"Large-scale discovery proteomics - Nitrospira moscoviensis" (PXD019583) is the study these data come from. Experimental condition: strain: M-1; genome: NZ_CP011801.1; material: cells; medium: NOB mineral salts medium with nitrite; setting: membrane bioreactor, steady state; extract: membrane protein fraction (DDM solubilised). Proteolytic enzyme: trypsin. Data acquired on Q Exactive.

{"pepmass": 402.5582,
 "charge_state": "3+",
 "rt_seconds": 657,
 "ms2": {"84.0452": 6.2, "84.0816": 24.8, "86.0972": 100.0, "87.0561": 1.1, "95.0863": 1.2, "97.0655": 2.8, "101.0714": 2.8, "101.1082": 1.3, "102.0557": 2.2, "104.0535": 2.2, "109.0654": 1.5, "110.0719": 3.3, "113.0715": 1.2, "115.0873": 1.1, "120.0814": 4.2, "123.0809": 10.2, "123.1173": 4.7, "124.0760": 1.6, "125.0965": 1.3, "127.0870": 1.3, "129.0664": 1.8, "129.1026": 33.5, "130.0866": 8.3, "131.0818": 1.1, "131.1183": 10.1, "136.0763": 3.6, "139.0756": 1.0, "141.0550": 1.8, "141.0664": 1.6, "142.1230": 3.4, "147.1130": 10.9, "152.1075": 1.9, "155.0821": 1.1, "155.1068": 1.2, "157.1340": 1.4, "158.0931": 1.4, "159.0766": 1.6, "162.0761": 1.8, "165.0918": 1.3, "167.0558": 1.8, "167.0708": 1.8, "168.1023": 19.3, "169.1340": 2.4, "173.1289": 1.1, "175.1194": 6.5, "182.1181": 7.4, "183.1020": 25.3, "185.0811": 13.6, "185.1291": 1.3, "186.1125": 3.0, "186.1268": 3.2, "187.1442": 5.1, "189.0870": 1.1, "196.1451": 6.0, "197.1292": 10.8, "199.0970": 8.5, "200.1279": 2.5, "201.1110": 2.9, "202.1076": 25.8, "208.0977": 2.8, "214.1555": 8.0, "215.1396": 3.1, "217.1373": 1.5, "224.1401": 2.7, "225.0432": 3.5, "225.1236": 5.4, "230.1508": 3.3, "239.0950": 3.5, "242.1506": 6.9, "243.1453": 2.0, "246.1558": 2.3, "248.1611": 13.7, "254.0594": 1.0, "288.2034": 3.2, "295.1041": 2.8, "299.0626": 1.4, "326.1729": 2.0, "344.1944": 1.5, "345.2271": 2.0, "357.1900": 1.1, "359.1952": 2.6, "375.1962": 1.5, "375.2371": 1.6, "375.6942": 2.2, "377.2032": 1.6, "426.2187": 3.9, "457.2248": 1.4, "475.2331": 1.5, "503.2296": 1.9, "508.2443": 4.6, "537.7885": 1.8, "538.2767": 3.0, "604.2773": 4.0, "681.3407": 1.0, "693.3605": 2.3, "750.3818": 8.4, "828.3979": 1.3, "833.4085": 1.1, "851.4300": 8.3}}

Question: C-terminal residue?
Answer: Lysine, K.

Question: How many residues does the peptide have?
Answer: 11 residues in total.

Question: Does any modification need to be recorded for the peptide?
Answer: None.

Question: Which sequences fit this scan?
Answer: IQLTGGKMETK - firm

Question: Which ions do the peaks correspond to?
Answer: 147.1130 y(1) +K; 248.1611 y(2) +T; 377.2032 y(3) +E; 508.2443 y(4) +M; 693.3605 y(6) +GK; 750.3818 y(7) +G; 375.6942 y(7) 2+; 851.4300 y(8) +T; 426.2187 y(8) 2+; 242.1506 b(2) +IQ; 129.1026 y(1)-H2O; 130.0866 y(1)-NH3; 230.1508 y(2)-H2O; 359.1952 y(3)-H2O; 537.7885 y(10)-H2O 2+; 538.2767 y(10)-NH3 2+; 224.1401 b(2)-H2O; 225.1236 b(2)-NH3; 214.1555 a(2); 243.1453 int GGK; 344.1944 int TGGK; 84.0452 immonium E-H2O; 84.0816 immonium K-NH3; 86.0972 immonium L/I; 101.0714 immonium Q; 101.1082 immonium K; 102.0557 immonium E; 104.0535 immonium M

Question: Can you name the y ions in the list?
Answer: y1, y2, y3, y4, y6, y7 and y8.